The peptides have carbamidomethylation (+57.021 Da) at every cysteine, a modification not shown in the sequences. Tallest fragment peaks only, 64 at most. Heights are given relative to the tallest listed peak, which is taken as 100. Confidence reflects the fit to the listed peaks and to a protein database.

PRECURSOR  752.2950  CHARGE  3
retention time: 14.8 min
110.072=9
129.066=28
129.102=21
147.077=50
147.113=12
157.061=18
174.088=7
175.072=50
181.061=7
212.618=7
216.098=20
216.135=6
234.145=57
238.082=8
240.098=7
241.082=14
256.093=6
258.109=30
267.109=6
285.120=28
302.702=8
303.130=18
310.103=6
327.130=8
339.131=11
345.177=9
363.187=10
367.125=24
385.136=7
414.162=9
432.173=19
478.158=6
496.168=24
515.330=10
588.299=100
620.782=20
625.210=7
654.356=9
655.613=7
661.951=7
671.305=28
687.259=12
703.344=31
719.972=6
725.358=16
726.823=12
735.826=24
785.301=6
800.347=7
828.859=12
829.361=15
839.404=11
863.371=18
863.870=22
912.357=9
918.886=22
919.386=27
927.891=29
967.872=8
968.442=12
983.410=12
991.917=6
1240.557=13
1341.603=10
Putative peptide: SSQES[Phospho]GEETGSQENHPQESK
Posterior probability: 99%
Alternatives: none
PTMs: phosphorylation on S5 | Chemical formula: C84H132N27O44P | Monoisotopic mass: 2253.8659 Da | Mass error: -1.2 ppm | Backbone bonds with an ion: 15 of 19 | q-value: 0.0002 | Source protein: Secretogranin-1 (CHGB, P05060) | Protein positions: 235-254 | Organism: Homo sapiens | Measured neutral mass: 2253.863 Da | Order not shown by the fragments: G10-Q12, P16-Q17
Marked peaks: 110.072 imm H, 129.102 y1-H2O, 147.077 a2, 147.113 y1, 157.061 b2-H2O, 175.072 b2, 216.098 internal SQ, 216.135 y2-H2O, 234.145 y2, 240.098 internal QE-H2O, 258.109 internal QE, 285.120 b3-H2O, 303.130 b3, 345.177 y3-H2O, 363.187 y3, 414.162 b4-H2O, 432.173 b4, 588.299 y5, 620.782 y11²⁺, 671.305 y12²⁺, 687.259 b7-H3PO4, 725.358 y6, 726.823 y13-H2O²⁺, 735.826 y13²⁺, 785.301 b15-H3PO4²⁺, 800.347 y14²⁺, 828.859 y15²⁺, 829.361 y15²⁺ 13C, 839.404 y7, 863.371 y16-H3PO4²⁺, 863.870 y16-H3PO4²⁺ 13C, 912.357 y16²⁺, 927.891 y17-H3PO4²⁺, 967.872 y17-H2O²⁺, 968.442 y8, 991.917 y18-H3PO4²⁺, 1240.557 y11, 1341.603 y12

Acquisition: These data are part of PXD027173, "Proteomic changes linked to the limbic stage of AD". The sample under study is from Homo sapiens. Recorded for this sample: material: brain tissue, CA1 field of hippocampus; clinical group: Alzheimer's disease (Braak stage III-IV); extract: Fe(III)-IMAC phosphopeptide enrichment. The peptides result from digestion with trypsin. Instrument used: Q Exactive HF. Fragmentation used: HCD.